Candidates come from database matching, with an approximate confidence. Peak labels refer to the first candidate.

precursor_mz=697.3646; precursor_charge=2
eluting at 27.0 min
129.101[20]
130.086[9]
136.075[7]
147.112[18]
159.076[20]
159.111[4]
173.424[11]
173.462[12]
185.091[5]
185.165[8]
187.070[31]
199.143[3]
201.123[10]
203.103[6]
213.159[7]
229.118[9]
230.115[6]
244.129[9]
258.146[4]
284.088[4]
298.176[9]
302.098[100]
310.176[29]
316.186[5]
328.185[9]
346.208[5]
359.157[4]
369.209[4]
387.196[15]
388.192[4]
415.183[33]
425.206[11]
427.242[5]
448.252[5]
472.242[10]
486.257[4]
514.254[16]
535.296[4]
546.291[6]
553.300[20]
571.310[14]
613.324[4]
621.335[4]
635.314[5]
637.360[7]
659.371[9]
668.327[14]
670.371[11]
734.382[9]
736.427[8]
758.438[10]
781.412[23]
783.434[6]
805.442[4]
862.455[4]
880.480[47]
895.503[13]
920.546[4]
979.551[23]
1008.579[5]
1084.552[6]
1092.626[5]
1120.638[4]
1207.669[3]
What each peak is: 147.112 y1 | 310.176 y2 | 425.206 y3 | 553.300 y4 | 668.327 y5 | 781.412 y6 | 880.480 y7 | 979.551 y8 | 1092.626 y9 | 1207.669 y10 | 187.070 b2 | 302.098 b3 | 415.183 b4 | 514.254 b5 | 613.324 b6 | 1084.552 b10 | 129.101 y1-H2O | 130.086 y1-NH3 | 535.296 y4-H2O | 862.455 y7-H2O | 284.088 b3-H2O | 159.076 a2 | 486.257 a5 | 185.165 int(LV-CO) | 199.143 int(VV) | 201.123 int(DL-CO) | 213.159 int(LV) | 229.118 int(DL) | 244.129 int(DK) | 328.185 int(DLV) | 359.157 int(DKD) | 472.242 int(LDKD) | 136.075 imm. Y
Ranked matches:
#1 DADLVVLDKDYK (very strong, 99%)
Modified residues: none
Intensity explained: 71%
Cleavages seen: 10 of 11
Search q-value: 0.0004
Protein: N-acetylglucosamine-6-phosphate deacetylase (nagA, D5RCG4)
Location: 360-371
Taxon: Fusobacterium nucleatum
Measured neutral mass: 1392.715 Da
Probably mixed in: TTLALHVIAEAQK, charge 2, m/z 697.90; its peaks: 203.103 b2 | 316.186 b3 | 346.208 y3 | 546.291 y5 | 659.371 y6 | 758.438 y7 | 895.503 y8 | 1120.638 b11

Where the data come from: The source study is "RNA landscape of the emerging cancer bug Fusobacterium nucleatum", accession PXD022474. Sample species: Fusobacterium nucleatum subsp. nucleatum ATCC 23726. Conditions of this sample: strain: ATCC 23726. Peptides were produced with trypsin as the protease. How were the spectra acquired? On Orbitrap Fusion, using HCD.